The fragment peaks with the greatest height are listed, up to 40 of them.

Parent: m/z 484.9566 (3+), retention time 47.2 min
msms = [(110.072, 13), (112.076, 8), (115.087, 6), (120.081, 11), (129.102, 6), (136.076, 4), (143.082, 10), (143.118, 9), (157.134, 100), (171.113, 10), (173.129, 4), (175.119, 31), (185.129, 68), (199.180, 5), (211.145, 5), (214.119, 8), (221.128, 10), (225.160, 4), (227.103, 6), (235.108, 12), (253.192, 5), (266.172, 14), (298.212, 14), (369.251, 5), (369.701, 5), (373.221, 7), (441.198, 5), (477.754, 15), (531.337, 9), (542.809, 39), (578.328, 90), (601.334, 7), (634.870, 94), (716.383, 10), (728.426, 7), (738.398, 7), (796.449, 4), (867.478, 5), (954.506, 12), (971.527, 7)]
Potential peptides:
#1 ALLALPEVDRVTR, probability 99%
Modified residues: none | Error: +1.3 ppm | Matched intensity: 76% | Organism: Frankia alni | Precursor neutral mass: 1451.848 Da | Stretches of unproven order: A1-L2, P6-E7, V8-D9, R10-T12
Explained peaks:
- a2, 157.134
- y11 2+, 634.870
- y10 2+, 578.328
- b2, 185.129
- y9 2+, 542.809
- y1, 175.119
- y8-NH3 2+, 477.754
- b3, 298.212
- y4 2+, 266.172
- y8-NH3, 954.506
- y4, 531.337
- y6 2+, 373.221
- y8, 971.527
- internal PE, 227.103
- internal PEVD, 441.198
- b4, 369.251
- internal LP, 211.145

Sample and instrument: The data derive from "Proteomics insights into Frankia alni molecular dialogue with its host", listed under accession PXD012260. Source species: Frankia alni ACN14a. Recorded for this sample: strain: ACN14a. The proteins had been digested by trypsin. Tandem mass spectra were obtained on Q Exactive.